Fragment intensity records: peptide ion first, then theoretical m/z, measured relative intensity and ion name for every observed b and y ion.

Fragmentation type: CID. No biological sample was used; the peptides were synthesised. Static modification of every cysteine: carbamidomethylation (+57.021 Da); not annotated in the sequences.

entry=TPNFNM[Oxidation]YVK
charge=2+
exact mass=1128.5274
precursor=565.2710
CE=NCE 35
m/e, Height, annotation
199.108, 8, b(2)
246.181, 3, y(2)
313.151, 1, b(3)
335.665, 1, y(5)(2+)
409.199, 7, y(6)(2+)
409.245, 7, y(3)
460.219, 6, b(4)
466.221, 20, y(7)(2+)
514.747, 100, y(8)(2+)
556.280, 23, y(4)
574.262, 1, b(5)
670.323, 29, y(5)
721.297, 5, b(6)
817.391, 22, y(6)
884.361, 5, b(7)
931.434, 34, y(7)
983.429, 13, b(8)
1028.487, 2, y(8)

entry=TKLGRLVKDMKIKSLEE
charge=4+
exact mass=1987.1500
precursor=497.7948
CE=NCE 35
m/e, Height, annotation
148.060, 3, y(1)
172.121, 1, b(3)(2+)
186.124, 1, b(5)(3+)
230.150, 5, b(2)
256.841, 1, b(7)(3+)
277.103, 2, y(2)
278.682, 1, b(5)(2+)
299.540, 1, b(8)(3+)
303.161, 1, y(5)(2+)
326.516, 1, y(8)(3+)
335.224, 1, b(6)(2+)
337.882, 1, b(9)(3+)
343.234, 3, b(3)
359.703, 2, y(6)(2+)
364.858, 2, y(9)(3+)
390.187, 1, y(3)
400.255, 1, b(4)
407.557, 1, y(10)(3+)
423.750, 4, y(7)(2+)
424.260, 10, b(11)(3+)
440.579, 3, y(11)(3+)
448.806, 11, b(8)(2+)
477.219, 9, y(4)
478.274, 11, y(12)(3+)
489.270, 38, y(8)(2+)
504.653, 2, b(13)(3+)
530.308, 1, y(13)(3+)
546.784, 2, y(9)(2+)
549.315, 10, y(14)(3+)
556.357, 3, b(5)
571.359, 19, b(15)(3+)
605.314, 9, y(5)
610.831, 1, y(10)(2+)
614.373, 100, b(16)(3+)
629.708, 12, y(16)(3+)
635.887, 2, b(11)(2+)
660.366, 1, y(11)(2+)
669.441, 4, b(6)
692.429, 3, b(12)(2+)
716.908, 1, y(12)(2+)
718.398, 19, y(6)
756.476, 1, b(13)(2+)
768.509, 4, b(7)
823.469, 1, y(14)(2+)
846.493, 3, y(7)
856.534, 1, b(15)(2+)
896.604, 1, b(8)
977.534, 1, y(8)
1011.631, 1, b(9)
1092.561, 1, y(9)
1142.671, 1, b(10)
1383.850, 1, b(12)

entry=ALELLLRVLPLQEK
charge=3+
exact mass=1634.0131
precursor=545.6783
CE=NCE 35
m/e, Height, annotation
185.128, 5, b(2)
259.153, 1, y(4)(2+)
276.155, 1, y(2)
307.679, 8, y(5)(2+)
314.171, 2, b(3)
364.221, 4, y(6)(2+)
404.214, 1, y(3)
405.266, 38, b(7)(2+)
413.755, 1, y(7)(2+)
427.255, 4, b(4)
454.800, 39, b(8)(2+)
491.806, 5, y(8)(2+)
511.342, 49, b(9)(2+)
517.298, 3, y(4)
540.339, 1, b(5)
559.868, 1, b(10)(2+)
604.890, 10, y(10)(2+)
614.351, 100, y(5)
616.410, 3, b(11)(2+)
653.423, 2, b(6)
661.432, 18, y(11)(2+)
680.440, 1, b(12)(2+)
725.953, 81, y(12)(2+)
727.435, 20, y(6)
744.961, 1, b(13)(2+)
782.495, 2, y(13)(2+)
809.524, 5, b(7)
826.503, 17, y(7)
908.593, 38, b(8)
1021.677, 2, b(9)
1095.688, 1, y(9)

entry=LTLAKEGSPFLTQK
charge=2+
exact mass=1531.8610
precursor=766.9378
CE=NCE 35
m/e, Height, annotation
215.139, 1, b(2)
275.171, 3, y(2)
328.223, 3, b(3)
357.213, 1, b(7)(2+)
376.219, 15, y(3)
399.260, 15, b(4)
439.243, 2, y(8)(2+)
449.256, 1, b(9)(2+)
489.303, 7, y(4)
527.355, 7, b(5)
567.811, 21, y(10)(2+)
579.332, 1, b(11)(2+)
603.330, 24, y(11)(2+)
629.856, 2, b(12)(2+)
636.372, 4, y(5)
656.398, 32, b(6)
659.872, 37, y(12)(2+)
693.885, 3, b(13)(2+)
710.396, 17, y(13)(2+)
713.419, 11, b(7)
733.424, 49, y(6)
800.451, 19, b(8)
820.456, 20, y(7)
877.478, 78, y(8)
897.504, 1, b(9)
1006.520, 100, y(9)
1044.572, 10, b(10)
1134.615, 40, y(10)
1157.656, 19, b(11)
1205.652, 16, y(11)
1258.704, 11, b(12)
1318.737, 4, y(12)
1386.763, 7, b(13)
1419.784, 1, y(13)

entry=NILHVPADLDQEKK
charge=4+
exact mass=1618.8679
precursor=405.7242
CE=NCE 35
m/e, Height, annotation
138.108, 1, y(2)(2+)
147.113, 1, y(1)
228.134, 5, b(2)
239.642, 1, b(4)(2+)
254.145, 1, y(6)(3+)
266.658, 1, y(4)(2+)
275.208, 1, y(2)
289.176, 2, b(5)(2+)
292.487, 1, y(7)(3+)
316.166, 1, y(8)(3+)
324.172, 1, y(5)(2+)
341.218, 1, b(3)
348.517, 7, y(9)(3+)
373.221, 1, b(7)(2+)
380.714, 4, y(6)(2+)
381.540, 2, y(10)(3+)
427.226, 1, y(11)(3+)
438.227, 2, y(7)(2+)
464.921, 100, y(12)(3+)
473.746, 1, y(8)(2+)
478.277, 3, b(4)
487.277, 1, b(9)(2+)
502.616, 7, y(13)(3+)
522.272, 12, y(9)(2+)
532.309, 1, y(4)
571.806, 2, y(10)(2+)
577.346, 1, b(5)
608.820, 1, b(11)(2+)
640.336, 1, y(11)(2+)
647.336, 1, y(5)
673.341, 1, b(12)(2+)
674.398, 1, b(6)
696.878, 1, y(12)(2+)
860.462, 1, b(8)
875.447, 1, y(7)